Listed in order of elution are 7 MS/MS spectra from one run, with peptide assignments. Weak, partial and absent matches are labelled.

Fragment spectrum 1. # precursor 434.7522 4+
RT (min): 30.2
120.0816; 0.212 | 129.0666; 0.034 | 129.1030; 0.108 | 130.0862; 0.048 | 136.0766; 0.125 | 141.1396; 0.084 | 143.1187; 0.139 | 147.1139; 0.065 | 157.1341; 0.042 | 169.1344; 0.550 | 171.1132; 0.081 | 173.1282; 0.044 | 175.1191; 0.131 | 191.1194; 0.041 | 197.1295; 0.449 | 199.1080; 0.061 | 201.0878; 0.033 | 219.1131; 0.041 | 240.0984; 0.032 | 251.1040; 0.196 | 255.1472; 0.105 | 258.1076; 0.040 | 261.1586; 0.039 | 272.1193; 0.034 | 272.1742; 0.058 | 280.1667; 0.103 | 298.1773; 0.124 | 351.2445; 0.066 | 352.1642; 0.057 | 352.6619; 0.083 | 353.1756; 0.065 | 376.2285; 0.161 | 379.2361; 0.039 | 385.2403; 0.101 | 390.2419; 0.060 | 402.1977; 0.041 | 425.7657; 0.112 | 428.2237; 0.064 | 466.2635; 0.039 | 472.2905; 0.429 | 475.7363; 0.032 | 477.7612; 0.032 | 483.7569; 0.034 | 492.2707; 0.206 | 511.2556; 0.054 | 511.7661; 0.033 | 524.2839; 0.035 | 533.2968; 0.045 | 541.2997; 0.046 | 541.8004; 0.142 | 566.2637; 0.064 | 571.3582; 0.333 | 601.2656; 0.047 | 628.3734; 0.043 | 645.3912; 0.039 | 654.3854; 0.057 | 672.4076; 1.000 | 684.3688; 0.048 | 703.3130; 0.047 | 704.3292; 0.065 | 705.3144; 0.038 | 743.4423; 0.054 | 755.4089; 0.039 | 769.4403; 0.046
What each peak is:
y1-H2O: 129.1030
y1-NH3: 130.0862
a2: 143.1187
y1: 147.1139
b2: 171.1132
y2: 261.1586
y9-NH3++: 483.7569
y9++: 492.2707
y10-NH3++: 533.2968
b5: 541.2997
y10++: 541.8004
y5-NH3: 628.3734
y5: 645.3912
b6: 654.3854
ID: GLEQLLVGGSHLK[+14.0157]ENK
Estimated probability: 30%
Runners-up: GLEQLLVGGSHLKE[+14.0157]NK, 10%
These differ only in where the modification sits.

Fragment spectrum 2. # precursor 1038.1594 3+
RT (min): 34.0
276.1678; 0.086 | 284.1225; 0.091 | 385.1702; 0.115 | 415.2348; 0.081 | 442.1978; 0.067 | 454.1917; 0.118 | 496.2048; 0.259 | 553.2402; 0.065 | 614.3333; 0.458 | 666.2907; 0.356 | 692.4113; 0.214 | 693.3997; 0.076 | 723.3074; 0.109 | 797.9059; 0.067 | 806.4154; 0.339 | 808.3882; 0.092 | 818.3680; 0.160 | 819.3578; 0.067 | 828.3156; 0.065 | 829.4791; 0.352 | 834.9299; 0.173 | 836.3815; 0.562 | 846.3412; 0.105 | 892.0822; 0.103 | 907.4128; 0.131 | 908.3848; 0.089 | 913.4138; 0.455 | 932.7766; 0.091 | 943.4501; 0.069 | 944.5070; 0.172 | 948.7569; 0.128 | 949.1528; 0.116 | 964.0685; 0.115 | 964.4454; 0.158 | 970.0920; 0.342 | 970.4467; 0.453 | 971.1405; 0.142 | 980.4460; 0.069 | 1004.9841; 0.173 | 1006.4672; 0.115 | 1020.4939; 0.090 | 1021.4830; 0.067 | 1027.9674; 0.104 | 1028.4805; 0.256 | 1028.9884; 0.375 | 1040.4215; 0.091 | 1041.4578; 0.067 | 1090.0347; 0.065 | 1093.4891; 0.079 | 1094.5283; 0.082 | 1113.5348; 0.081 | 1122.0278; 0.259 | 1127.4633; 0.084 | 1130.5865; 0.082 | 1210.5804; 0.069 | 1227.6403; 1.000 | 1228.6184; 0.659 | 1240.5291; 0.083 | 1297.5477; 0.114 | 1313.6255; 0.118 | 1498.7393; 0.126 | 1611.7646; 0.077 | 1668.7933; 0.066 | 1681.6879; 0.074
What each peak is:
y2: 276.1678
int P[+15.9949]GP[+15.9949]: 284.1225
int P[+15.9949]P[+15.9949]GT: 385.1702
y7++: 415.2348
int P[+15.9949]GP[+15.9949]P[+15.9949]G: 454.1917
y11++: 614.3333
y6: 692.4113
y15-NH3++: 797.9059
y15++: 806.4154
y7: 829.4791
y16++: 834.9299
y8: 944.5070
y20-NH3++: 1020.4939
y20++: 1028.9884
y10: 1130.5865
y11: 1227.6403
y14: 1498.7393
ID: GFP[+15.9949]GP[+15.9949]P[+15.9949]GP[+15.9949]DGLP[+15.9949]GSMGP[+15.9949]P[+15.9949]GTPSVDHGFLVTR
Estimated probability: 25%
Runners-up: none in contention

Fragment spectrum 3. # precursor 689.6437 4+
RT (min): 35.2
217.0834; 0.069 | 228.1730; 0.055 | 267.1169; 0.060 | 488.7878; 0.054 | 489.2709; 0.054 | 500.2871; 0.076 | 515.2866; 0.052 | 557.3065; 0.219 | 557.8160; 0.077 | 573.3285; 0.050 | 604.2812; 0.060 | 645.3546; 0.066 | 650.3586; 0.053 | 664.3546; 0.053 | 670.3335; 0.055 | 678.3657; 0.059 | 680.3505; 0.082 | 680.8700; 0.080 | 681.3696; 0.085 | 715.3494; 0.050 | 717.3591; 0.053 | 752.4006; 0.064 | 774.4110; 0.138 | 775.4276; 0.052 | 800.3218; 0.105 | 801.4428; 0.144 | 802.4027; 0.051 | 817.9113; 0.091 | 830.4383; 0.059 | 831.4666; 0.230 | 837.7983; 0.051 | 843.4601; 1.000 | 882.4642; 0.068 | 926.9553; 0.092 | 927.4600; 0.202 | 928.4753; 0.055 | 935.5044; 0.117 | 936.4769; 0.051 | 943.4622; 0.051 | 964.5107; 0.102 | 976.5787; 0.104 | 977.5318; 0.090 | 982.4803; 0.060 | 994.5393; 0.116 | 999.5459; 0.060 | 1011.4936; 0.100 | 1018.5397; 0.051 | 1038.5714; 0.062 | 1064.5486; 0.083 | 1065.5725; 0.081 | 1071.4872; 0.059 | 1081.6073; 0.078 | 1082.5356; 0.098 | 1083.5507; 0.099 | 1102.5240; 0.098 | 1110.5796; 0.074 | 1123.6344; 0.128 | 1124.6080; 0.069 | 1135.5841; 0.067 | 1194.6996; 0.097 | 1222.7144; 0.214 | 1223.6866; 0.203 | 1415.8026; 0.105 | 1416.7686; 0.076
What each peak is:
b2: 228.1730
y9++: 500.2871
y10++: 557.3065
y12++: 664.3546
y15++: 817.9113
y23+++: 843.4601
y9: 999.5459
ID: VKPIRPIGIFSGYVDNPDK[+14.0157]TAANIR
Estimated probability: 30%
Runners-up: VKPIRPIGIFSGYVDNPD[+14.0157]KTAANIR, 10%
These differ only in where the modification sits.

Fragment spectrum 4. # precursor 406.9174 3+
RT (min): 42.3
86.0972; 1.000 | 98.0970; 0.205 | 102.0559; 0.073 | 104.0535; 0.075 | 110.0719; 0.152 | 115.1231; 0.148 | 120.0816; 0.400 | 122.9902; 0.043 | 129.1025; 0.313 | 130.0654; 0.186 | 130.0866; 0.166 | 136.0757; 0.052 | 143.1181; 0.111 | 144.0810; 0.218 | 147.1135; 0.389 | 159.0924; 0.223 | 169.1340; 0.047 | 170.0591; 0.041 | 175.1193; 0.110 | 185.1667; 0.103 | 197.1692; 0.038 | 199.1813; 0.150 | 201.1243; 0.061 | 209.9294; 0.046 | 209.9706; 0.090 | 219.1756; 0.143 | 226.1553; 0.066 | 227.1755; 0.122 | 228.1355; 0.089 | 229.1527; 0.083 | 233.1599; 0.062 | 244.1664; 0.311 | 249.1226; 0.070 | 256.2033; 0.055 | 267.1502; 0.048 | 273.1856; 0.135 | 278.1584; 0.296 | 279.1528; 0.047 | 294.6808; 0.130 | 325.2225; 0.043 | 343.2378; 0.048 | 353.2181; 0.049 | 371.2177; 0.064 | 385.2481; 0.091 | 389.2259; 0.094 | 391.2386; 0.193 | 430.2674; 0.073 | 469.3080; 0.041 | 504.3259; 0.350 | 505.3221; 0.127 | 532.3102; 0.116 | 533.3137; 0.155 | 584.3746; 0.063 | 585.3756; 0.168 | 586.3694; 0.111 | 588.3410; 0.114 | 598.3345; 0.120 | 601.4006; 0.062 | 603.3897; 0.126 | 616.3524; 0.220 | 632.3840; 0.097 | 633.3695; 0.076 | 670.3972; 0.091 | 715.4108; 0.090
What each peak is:
imm. L/I: 86.0972
imm. M: 104.0535
a1: 115.1231
y1-H2O: 129.1025
y1-NH3: 130.0866
y1: 147.1135
imm. W: 159.0924
int LL-CO: 199.1813
int LS: 201.1243
int LL: 227.1755
b2: 256.2033
y2: 278.1584
b3-H2O: 325.2225
b3: 343.2378
y3: 391.2386
b4: 430.2674
y4: 504.3259
y5-NH3: 586.3694
b5-H2O: 598.3345
y5: 603.3897
b5: 616.3524
b6: 715.4108
ID: K[+14.0157]LSSWVLLMK
Estimated probability: 90%
Runners-up: none in contention
Modified residues: methylation on K1
Chemical formula: C58H99N13O13S
Monoisotopic mass: 1217.7206 Da
Organism: Homo sapiens

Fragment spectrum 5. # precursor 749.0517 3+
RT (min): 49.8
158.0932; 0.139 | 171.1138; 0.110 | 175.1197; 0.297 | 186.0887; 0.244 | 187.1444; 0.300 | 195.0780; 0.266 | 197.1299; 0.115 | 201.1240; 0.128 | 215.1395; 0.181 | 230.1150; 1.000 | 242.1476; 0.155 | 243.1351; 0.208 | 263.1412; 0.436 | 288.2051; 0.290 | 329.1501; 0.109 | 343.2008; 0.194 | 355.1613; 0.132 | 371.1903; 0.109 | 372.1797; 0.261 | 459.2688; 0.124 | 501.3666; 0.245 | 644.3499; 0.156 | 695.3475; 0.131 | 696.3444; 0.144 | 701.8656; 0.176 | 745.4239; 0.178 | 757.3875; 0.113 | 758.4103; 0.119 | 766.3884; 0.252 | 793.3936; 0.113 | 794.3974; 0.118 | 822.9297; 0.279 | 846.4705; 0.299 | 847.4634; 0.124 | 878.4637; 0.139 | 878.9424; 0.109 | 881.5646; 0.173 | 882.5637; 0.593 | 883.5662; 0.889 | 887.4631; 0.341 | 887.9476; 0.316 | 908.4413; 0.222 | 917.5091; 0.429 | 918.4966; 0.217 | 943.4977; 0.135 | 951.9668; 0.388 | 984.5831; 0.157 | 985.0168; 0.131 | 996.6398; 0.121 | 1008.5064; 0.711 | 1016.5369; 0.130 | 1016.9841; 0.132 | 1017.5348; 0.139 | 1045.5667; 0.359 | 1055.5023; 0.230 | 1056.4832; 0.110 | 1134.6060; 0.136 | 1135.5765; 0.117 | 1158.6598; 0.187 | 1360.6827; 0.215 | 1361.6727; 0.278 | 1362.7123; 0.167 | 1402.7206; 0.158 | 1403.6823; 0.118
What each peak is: no ion series assigned
ID: no reliable match

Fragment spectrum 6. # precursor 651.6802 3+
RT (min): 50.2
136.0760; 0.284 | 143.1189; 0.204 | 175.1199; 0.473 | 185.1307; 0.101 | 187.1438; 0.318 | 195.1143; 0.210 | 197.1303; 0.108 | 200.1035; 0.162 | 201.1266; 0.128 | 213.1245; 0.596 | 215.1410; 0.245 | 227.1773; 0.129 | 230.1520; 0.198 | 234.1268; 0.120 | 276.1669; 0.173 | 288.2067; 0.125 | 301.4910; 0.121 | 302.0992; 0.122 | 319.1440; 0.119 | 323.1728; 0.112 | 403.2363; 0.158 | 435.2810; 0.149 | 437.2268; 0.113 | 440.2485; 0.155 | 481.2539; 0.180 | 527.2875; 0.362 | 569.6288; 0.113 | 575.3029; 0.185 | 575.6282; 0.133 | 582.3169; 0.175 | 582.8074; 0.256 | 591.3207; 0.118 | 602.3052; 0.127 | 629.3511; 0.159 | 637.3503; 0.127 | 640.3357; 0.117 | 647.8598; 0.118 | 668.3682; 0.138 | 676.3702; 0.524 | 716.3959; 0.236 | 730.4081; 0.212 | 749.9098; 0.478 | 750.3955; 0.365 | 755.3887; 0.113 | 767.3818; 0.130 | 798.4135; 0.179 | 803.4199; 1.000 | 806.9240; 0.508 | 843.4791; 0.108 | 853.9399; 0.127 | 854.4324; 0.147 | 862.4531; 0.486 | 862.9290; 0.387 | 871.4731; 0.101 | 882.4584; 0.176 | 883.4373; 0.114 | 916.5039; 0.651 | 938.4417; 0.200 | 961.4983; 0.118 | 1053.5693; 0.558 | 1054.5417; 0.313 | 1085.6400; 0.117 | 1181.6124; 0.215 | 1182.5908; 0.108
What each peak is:
y1: 175.1199
a2: 185.1307
b2-H2O: 195.1143
int AQ: 200.1035
int LS: 201.1266
b2: 213.1245
y2: 288.2067
int NFG: 319.1440
b3-H2O: 323.1728
y3: 435.2810
y9++: 527.2875
y10-H2O++: 582.3169
y10-NH3++: 582.8074
y10++: 591.3207
b5: 602.3052
y5: 629.3511
y11++: 647.8598
y12++: 676.3702
y6: 716.3959
y13++: 749.9098
b7-NH3: 755.3887
y14-NH3++: 798.4135
y7: 803.4199
y14++: 806.9240
y15-NH3++: 862.4531
b8-H2O: 882.4584
b8-NH3: 883.4373
y8: 916.5039
y9: 1053.5693
y10: 1181.6124
ID: [+27.9949]-IAQNFGLQHLSSGHFLR
Estimated probability: 65%
Runners-up: none in contention

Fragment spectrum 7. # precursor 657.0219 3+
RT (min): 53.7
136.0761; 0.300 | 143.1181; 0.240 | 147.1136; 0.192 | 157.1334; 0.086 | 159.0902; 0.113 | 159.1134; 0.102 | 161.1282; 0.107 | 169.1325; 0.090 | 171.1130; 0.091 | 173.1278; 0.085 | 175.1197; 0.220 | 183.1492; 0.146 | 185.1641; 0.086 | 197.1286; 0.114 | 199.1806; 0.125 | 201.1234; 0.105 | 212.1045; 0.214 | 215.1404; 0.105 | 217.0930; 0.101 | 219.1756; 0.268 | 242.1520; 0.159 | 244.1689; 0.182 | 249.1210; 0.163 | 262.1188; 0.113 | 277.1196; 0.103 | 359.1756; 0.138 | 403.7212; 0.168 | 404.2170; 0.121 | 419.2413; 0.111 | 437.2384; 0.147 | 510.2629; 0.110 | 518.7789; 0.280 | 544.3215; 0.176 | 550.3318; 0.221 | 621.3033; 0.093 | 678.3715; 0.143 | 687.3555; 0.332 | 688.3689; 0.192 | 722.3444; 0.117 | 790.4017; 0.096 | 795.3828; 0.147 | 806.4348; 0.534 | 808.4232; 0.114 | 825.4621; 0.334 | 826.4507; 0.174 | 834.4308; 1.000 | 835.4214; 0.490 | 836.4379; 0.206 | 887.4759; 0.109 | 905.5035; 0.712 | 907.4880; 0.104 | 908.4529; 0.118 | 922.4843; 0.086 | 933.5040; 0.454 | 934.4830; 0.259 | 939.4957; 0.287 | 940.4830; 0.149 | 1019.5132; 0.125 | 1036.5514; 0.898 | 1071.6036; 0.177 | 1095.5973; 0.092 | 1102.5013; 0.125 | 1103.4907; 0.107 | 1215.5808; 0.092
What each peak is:
imm. Y: 136.0761
y1-H2O: 143.1181
y1: 161.1282
int PGG: 212.1045
int GGF: 262.1188
int PNF: 359.1756
y6-H2O++: 404.2170
b3: 419.2413
y3: 437.2384
y8-NH3++: 510.2629
y8++: 518.7789
y4: 550.3318
y5: 678.3715
b7: 687.3555
a8: 806.4348
y6-NH3: 808.4232
y6: 825.4621
b8: 834.4308
a9: 905.5035
y7-NH3: 922.4843
b9: 933.5040
y7: 939.4957
y8-NH3: 1019.5132
y8: 1036.5514
ID: YVRPGGGFVPNFQLFEK[+14.0157]
Estimated probability: 50%
Runners-up: YVRPGGGFVPNFQLFE[+14.0157]K, 40%
These differ only in where the modification sits.
Organism: Homo sapiens

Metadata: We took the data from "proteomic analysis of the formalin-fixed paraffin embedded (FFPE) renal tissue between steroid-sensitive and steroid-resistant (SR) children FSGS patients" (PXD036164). Sampled organism(s): Homo sapiens. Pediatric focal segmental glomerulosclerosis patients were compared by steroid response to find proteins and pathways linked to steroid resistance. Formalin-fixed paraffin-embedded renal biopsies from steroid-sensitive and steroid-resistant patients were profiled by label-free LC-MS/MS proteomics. FFPE sections deparaffinized (xylene, ethanol series), lysed/reduced/alkylated at 99°C, trypsin digested, C18 desalted; EASY-nLC 1200 C18 75 min gradient on Q Exactive HF-X, DDA, HCD. The sample: material: kidney biopsy, formalin-fixed paraffin-embedded; clinical group: focal segmental glomerulosclerosis (children). Proteolytic enzyme: trypsin. Precursor fragmentation: HCD.